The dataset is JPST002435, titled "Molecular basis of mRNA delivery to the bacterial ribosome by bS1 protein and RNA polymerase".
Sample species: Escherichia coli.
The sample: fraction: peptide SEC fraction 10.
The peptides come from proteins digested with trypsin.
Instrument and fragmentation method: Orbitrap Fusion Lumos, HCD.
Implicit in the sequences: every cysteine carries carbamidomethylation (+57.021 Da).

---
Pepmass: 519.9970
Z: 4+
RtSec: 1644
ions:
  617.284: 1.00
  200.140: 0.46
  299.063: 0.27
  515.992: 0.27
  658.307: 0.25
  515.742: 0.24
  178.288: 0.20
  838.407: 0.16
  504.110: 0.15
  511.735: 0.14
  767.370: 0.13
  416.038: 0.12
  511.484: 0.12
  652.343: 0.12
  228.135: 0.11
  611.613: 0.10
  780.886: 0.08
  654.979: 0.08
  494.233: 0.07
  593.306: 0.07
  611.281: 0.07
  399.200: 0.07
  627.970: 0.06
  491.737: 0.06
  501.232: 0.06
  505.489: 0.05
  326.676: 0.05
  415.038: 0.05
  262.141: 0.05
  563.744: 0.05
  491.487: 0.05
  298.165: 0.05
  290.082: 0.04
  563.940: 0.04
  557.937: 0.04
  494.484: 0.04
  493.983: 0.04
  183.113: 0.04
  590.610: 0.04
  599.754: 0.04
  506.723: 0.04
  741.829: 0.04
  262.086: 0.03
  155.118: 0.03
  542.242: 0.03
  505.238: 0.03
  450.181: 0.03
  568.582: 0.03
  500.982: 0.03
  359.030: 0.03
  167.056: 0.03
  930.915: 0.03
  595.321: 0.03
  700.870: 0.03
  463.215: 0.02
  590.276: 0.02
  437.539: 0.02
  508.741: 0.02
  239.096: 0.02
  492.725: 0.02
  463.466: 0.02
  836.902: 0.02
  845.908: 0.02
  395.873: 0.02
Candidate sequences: {"NICECSKPHIAN(+0.98)GPVHDK": 0.99}
Monoisotopic mass: 2075.9517 Da
Error: +3.5 ppm
Backbone bonds with an ion: 13 of 17
Protein match: Uncharacterized protein YjjI (yjjI, P37342)
Location: 207-224
Stretches of unproven order: S6-K7, P8-H9, P14-V15, D17-K18
Assigned peaks: 200.140: a2; 228.135: b2; 262.086: int. CE-CO; 262.141: y2; 290.082: int. CE; 298.165: y5++; 326.676: y6++; 395.873: y11+++; 399.200: y3; 437.539: b11+++; 463.215: y16++++; 463.466: y16++++ M+1; 491.487: y17++++; 491.737: y17++++ M+1; 515.742: parent-NH3++++; 515.992: parent-NH3++++ M+1; 563.744: b9++; 563.940: y15+++; 593.306: y11++; 595.321: y5; 611.281: b10-H2O++; 617.284: y16+++; 652.343: y6; 654.979: y17+++; 700.870: y13++; 741.829: b13++; 767.370: y7; 780.886: y14++; 838.407: y8